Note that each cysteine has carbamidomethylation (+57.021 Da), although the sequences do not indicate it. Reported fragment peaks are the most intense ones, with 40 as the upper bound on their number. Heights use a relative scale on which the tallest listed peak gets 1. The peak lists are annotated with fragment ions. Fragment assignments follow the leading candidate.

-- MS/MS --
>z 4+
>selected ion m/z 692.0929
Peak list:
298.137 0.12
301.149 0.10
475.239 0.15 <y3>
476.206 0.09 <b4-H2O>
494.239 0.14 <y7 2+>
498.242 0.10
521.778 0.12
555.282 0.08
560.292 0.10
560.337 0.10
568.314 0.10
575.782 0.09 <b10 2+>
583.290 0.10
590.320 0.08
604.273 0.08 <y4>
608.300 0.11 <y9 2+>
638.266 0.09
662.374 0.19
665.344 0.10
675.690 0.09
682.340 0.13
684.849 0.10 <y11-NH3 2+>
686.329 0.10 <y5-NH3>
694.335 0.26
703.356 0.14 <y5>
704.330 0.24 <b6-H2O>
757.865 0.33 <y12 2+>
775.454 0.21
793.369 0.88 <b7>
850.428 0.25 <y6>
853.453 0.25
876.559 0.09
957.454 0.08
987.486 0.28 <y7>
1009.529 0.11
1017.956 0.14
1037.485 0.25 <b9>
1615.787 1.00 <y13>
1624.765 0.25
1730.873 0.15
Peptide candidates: {"KDYSDLAPFITEGLEVHFVEHYR": "90%"}
Formula: C128H185N31O38 | Calculated mass: 2764.3497 Da | Precursor error: -2.6 ppm | Share of listed intensity explained: 57% | Cleavages seen: 10 of 22 | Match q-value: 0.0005 | Measured neutral mass: 2764.342 Da

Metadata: Origin (species): Mus musculus. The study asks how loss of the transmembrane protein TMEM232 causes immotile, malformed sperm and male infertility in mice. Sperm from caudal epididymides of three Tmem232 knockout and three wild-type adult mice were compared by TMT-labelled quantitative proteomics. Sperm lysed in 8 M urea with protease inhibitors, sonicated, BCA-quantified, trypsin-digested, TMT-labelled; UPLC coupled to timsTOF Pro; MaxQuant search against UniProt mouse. enzyme=trypsin. The instrument used was timsTOF Pro. Processing: isotope clusters collapsed and converted to charge 1; other peaks left as measured.